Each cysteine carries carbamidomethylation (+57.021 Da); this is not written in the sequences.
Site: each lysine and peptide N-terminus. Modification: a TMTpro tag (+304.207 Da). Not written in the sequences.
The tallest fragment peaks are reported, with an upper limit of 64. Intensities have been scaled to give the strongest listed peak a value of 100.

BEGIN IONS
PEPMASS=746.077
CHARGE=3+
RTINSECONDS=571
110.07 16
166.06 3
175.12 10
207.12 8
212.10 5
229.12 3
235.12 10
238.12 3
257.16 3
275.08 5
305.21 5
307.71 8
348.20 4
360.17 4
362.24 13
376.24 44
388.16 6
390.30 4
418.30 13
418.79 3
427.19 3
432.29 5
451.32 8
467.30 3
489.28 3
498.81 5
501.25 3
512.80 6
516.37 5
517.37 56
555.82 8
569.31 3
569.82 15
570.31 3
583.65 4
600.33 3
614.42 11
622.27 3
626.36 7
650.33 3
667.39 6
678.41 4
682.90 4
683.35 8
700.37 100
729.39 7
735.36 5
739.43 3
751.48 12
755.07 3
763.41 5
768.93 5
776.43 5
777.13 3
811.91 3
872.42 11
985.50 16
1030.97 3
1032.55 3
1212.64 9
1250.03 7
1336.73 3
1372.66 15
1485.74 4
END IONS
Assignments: 175.12: y1, 489.28: y4, 700.37: y6, 872.42: y8, 985.50: y9, 1212.64: y11, 1372.66: y12, 1485.74: y13, 811.91: y14^2, 418.30: b1, 517.37: b2, 614.42: b3, 751.48: b4, 376.24: b4^2, 512.80: b6^2, 569.82: b7^2, 626.36: b8^2, 682.90: b9^2, 768.93: b11^2, 257.16: y2-17, 683.35: y6-17, 390.30: a1, 207.12: PH-28 internal, 212.10: PN internal, 235.12: PH internal, 275.08: CN internal, 348.20: PHI internal, 388.16: ICN internal, 427.19: PNSQ internal, 501.25: ICNL internal, 622.27: PHICN internal, 735.36: PHICNL internal, 110.07: imm. H, 305.21: tag ion
Proposed peptides:
  IVPHICNLLGDPNSQVR	99%
Monoisotopic mass: 2235.2119 Da
Share of listed intensity explained: 76%
Backbone bonds with an ion: 12 of 16
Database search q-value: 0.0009
Source protein: CLIP-associating protein 1 (CLASP1, Q7Z460)
Protein positions: 168-184

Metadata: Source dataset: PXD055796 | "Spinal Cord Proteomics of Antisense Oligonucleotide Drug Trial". The sample was taken from Homo sapiens. The digesting enzyme was trypsin. How were the spectra acquired? On Orbitrap Astral, using HCD.